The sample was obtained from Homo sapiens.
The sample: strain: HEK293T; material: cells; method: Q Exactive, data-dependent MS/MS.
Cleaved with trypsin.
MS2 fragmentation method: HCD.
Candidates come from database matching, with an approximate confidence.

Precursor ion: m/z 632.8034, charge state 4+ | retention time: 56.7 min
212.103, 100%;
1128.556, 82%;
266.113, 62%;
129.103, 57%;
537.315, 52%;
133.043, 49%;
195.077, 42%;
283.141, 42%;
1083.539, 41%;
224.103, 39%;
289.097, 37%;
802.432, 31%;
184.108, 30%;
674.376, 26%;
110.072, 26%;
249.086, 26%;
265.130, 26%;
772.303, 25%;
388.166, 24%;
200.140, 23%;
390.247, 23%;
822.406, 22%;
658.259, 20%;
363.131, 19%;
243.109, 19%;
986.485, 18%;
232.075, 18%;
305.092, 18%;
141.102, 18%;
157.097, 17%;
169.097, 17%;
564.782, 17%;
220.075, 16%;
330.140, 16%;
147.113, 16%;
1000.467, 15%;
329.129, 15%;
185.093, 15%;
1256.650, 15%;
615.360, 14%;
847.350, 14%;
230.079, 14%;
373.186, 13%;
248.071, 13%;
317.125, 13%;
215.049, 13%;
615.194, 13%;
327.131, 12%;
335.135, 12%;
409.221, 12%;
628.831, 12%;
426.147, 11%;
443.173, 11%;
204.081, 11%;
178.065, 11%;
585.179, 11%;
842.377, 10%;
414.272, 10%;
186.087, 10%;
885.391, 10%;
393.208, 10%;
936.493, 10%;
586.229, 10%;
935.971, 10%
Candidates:
- NPAC(cam)SGANIC(cam)QVKPNDQHFSRK (0.99)
PTMs: carbamidomethylation on C4 and carbamidomethylation on C10
Monoisotopic mass: 2527.1809 Da
Error: +1.4 ppm
Protein's organism: Homo sapiens
Measured neutral mass: 2527.184 Da
Ion assignments:
110.072,Imm-H
129.103,y1-H2O+
133.043,Imm-C(cam)
141.102,internal-PA-CO
147.113,y1+
169.097,internal-PA
184.108,a2+
186.087,internal-AN
195.077,b2-NH3+
204.081,internal-AC(cam)-CO
212.103,b2+
220.075,internal-C(cam)S-CO
230.079,internal-ND
232.075,internal-AC(cam)
243.109,internal-GAN
248.071,internal-C(cam)S
265.130,b3-H2O+
266.113,b3-NH3+
283.141,b3+
289.097,internal-C(cam)Q
305.092,internal-C(cam)SG
327.131,internal-PND
329.129,internal-PAC(cam)
330.140,internal-SGAN
388.166,internal-NIC(cam)
390.247,y3+
393.208,y6-NH3++
426.147,b4-NH3+
443.173,b4+
537.315,y4+
564.782,y9++
628.831,y10++
658.259,b7+
674.376,y5+
772.303,b8+
802.432,y6+
822.406,y13++
885.391,b9+
935.971,y15++
1128.556,y9+
1256.650,y10+